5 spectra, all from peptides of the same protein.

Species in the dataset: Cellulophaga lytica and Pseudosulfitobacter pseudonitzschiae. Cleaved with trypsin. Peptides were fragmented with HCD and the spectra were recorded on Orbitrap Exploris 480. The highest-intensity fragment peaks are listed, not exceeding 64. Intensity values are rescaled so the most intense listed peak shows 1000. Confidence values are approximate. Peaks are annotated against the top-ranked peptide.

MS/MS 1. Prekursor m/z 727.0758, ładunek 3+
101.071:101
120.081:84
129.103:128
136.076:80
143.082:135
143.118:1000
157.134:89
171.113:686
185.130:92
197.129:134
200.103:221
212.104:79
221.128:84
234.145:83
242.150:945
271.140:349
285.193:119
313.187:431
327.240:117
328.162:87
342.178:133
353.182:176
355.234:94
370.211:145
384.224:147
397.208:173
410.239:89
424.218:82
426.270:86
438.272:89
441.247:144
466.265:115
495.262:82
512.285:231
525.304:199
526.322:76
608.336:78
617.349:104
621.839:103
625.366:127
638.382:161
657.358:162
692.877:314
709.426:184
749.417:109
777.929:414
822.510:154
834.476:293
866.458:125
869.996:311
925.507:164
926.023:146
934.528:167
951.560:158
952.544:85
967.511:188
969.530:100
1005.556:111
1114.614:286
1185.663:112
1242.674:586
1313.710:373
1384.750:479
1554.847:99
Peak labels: 101.071 -> immonium Q, 129.103 -> y1-H2O, 136.076 -> immonium Y, 143.082 -> internal AA, 143.118 -> a2, 157.134 -> internal IA-CO, 171.113 -> b2, 185.130 -> internal IA, 200.103 -> internal AQ, 234.145 -> y2, 242.150 -> b3, 271.140 -> internal AAQ, 285.193 -> a4, 313.187 -> b4, 342.178 -> internal AAQA, 355.234 -> internal ALGI, 370.211 -> internal QALG, 384.224 -> internal IAAQ, 397.208 -> y3, 424.218 -> b5-NH3, 441.247 -> b5, 495.262 -> b6-NH3, 512.285 -> b6, 525.304 -> y4, 608.336 -> b7-NH3, 621.839 -> y11(2+), 625.366 -> b7, 638.382 -> y5, 657.358 -> y12(2+), 692.877 -> y13(2+), 709.426 -> y6, 749.417 -> y14(2+), 777.929 -> y15(2+), 822.510 -> y7, 834.476 -> y16(2+), 869.996 -> y17(2+), 925.507 -> y18-NH3(2+), 934.528 -> y8-NH3, 951.560 -> y8, 969.530 -> y19(2+), 1114.614 -> y9, 1185.663 -> y10, 1242.674 -> y11, 1313.710 -> y12, 1384.750 -> y13, 1554.847 -> y15
Top hit: GIAAQALGIAAGAYELALKYSK
Est. probability: 99%

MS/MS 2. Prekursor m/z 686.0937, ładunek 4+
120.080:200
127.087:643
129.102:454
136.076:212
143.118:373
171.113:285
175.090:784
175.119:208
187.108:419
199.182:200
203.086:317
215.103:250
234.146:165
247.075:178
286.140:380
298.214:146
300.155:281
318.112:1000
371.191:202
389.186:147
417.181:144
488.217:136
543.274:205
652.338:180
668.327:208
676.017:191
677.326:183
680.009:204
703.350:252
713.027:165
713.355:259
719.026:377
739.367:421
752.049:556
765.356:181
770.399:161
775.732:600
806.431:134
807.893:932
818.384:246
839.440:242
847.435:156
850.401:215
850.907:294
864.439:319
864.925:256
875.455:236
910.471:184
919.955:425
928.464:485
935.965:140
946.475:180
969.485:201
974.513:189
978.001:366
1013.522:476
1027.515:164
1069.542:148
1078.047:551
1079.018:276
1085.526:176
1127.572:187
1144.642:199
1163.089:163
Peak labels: 120.080 -> immonium F, 136.076 -> immonium Y, 143.118 -> internal VA-CO, 171.113 -> internal VA, 175.090 -> a2, 175.119 -> y1, 187.108 -> internal DV-CO, 203.086 -> b2, 215.103 -> internal DV, 247.075 -> internal MD, 286.140 -> internal DVA, 300.155 -> internal AVE, 318.112 -> b3, 371.191 -> internal AVEA, 389.186 -> a4, 417.181 -> b4, 488.217 -> b5, 652.338 -> y17(3+), 676.017 -> y18(3+), 703.350 -> y5, 719.026 -> y19(3+), 739.367 -> y13(2+), 752.049 -> y20(3+), 775.732 -> y21(3+), 807.893 -> y14(2+), 818.384 -> y6, 864.439 -> y15(2+), 919.955 -> y16-NH3(2+), 928.464 -> y16(2+), 946.475 -> y7, 969.485 -> y17-NH3(2+), 978.001 -> y17(2+), 1013.522 -> y18(2+), 1027.515 -> y8-H2O, 1069.542 -> y19-NH3(2+), 1078.047 -> y19(2+), 1127.572 -> b11, 1163.089 -> y21(2+)
Top hit: AMDVAVEAVQIHGGNGFVKDYHVER
Est. probability: 99%

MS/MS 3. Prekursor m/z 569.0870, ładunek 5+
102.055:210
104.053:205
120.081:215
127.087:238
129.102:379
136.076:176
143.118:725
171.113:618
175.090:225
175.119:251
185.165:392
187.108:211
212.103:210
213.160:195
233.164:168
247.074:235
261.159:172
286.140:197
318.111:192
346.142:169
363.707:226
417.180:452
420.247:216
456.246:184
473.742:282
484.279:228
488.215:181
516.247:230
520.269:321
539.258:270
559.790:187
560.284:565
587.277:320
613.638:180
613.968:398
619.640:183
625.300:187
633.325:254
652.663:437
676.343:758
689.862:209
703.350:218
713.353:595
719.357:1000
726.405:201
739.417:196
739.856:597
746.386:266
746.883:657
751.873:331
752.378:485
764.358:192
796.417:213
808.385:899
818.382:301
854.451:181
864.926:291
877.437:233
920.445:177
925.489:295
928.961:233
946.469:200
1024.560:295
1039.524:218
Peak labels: 102.055 -> immonium E, 104.053 -> immonium M, 120.081 -> immonium F, 136.076 -> immonium Y, 143.118 -> a2, 171.113 -> b2, 175.119 -> y1, 247.074 -> internal MD, 286.140 -> internal DVA, 318.111 -> internal AMD, 346.142 -> internal MDV, 417.180 -> b4, 473.742 -> y7(2+), 516.247 -> b5, 539.258 -> y14(3+), 619.640 -> y16(3+), 652.663 -> y17(3+), 676.343 -> y18(3+), 703.350 -> y5, 719.357 -> y19(3+), 739.856 -> y13(2+), 752.378 -> y20(3+), 808.385 -> y14(2+), 818.382 -> y6, 864.926 -> y15(2+), 920.445 -> y16-NH3(2+), 928.961 -> y16(2+), 946.469 -> y7
Top hit: VAMDVAVEAVQIHGGN[Deamidated]GFVKDYHVER
Est. probability: 85%

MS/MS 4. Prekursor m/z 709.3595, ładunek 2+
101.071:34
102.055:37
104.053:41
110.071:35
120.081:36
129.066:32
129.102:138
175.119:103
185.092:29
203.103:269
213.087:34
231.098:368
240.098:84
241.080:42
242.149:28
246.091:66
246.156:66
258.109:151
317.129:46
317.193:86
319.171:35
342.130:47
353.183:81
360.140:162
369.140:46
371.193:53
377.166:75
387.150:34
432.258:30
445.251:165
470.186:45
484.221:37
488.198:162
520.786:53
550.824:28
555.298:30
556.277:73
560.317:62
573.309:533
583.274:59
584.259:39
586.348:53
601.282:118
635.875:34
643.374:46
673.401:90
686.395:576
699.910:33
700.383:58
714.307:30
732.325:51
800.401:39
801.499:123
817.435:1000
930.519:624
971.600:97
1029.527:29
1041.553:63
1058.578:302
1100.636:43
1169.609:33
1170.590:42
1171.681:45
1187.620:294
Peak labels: 101.071 -> immonium Q, 102.055 -> immonium E, 104.053 -> immonium M, 175.119 -> y1, 203.103 -> a2, 213.087 -> b2-H2O, 231.098 -> b2, 240.098 -> internal EQ-H2O, 242.149 -> internal QL, 246.156 -> y2, 258.109 -> internal EQ, 317.193 -> y3, 342.130 -> b3-H2O, 353.183 -> internal EQL-H2O, 360.140 -> b3, 369.140 -> internal EEQ-H2O, 371.193 -> internal EQL, 387.150 -> internal EEQ, 445.251 -> y4, 470.186 -> b4-H2O, 488.198 -> b4, 573.309 -> y5, 583.274 -> b5-H2O, 584.259 -> b5-NH3, 601.282 -> b5, 686.395 -> y6, 714.307 -> b6-H2O, 732.325 -> b6, 800.401 -> y7-NH3, 817.435 -> y7, 930.519 -> y8, 1041.553 -> y9-NH3, 1058.578 -> y9, 1169.609 -> y10-H2O, 1170.590 -> y10-NH3, 1187.620 -> y10
Top hit: TEEQLMIQQAAR
Est. probability: 99%

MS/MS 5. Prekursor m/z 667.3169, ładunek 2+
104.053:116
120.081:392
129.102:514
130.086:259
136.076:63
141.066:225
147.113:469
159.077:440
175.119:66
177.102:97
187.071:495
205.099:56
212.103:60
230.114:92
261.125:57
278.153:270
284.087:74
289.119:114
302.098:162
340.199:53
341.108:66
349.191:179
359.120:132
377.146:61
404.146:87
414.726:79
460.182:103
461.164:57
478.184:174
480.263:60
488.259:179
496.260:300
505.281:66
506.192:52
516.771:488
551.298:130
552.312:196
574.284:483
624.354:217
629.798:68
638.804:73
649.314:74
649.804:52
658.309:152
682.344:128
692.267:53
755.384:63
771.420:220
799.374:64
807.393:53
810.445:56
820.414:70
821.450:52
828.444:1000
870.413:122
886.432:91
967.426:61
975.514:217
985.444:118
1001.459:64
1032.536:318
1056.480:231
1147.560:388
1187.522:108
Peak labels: 104.053 -> immonium M, 120.081 -> immonium F, 129.102 -> y1-H2O, 130.086 -> y1-NH3, 147.113 -> y1, 159.077 -> a2, 177.102 -> internal GF-CO, 187.071 -> b2, 205.099 -> internal GF, 261.125 -> y2-NH3, 278.153 -> y2, 284.087 -> b3-H2O, 302.098 -> b3, 341.108 -> b4-H2O, 349.191 -> y3, 359.120 -> b4, 377.146 -> internal DGFG, 414.726 -> y7(2+), 480.263 -> internal FGFK, 488.259 -> y8(2+), 496.260 -> y4, 506.192 -> b5, 516.771 -> y9(2+), 574.284 -> y10(2+), 624.354 -> y5, 629.798 -> y11-H2O(2+), 638.804 -> y11(2+), 658.309 -> p-H2O(2+), 692.267 -> b7-H2O, 771.420 -> y6, 828.444 -> y7, 967.426 -> b9-H2O, 975.514 -> y8, 985.444 -> b9, 1032.536 -> y9, 1056.480 -> b10, 1147.560 -> y10, 1187.522 -> b11
Top hit: GEDGFGFKFAMK
Est. probability: 99%

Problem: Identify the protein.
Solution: Cyclohex-1-ene-1-carbonyl-CoA dehydrogenase (Celly_2036, F0RDU7, Cellulophaga lytica).

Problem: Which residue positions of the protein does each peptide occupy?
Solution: TEEQLMIQQAAR (6-17), GEDGFGFKFAMK (226-237), GIAAQALGIAAGAYELALKYSK (245-266), VAMDVAVEAVQIHGGNGFVKDYHVER (326-351), AMDVAVEAVQIHGGNGFVKDYHVER (327-351).

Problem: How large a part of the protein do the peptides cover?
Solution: 72 of 380 residues, which is 19%.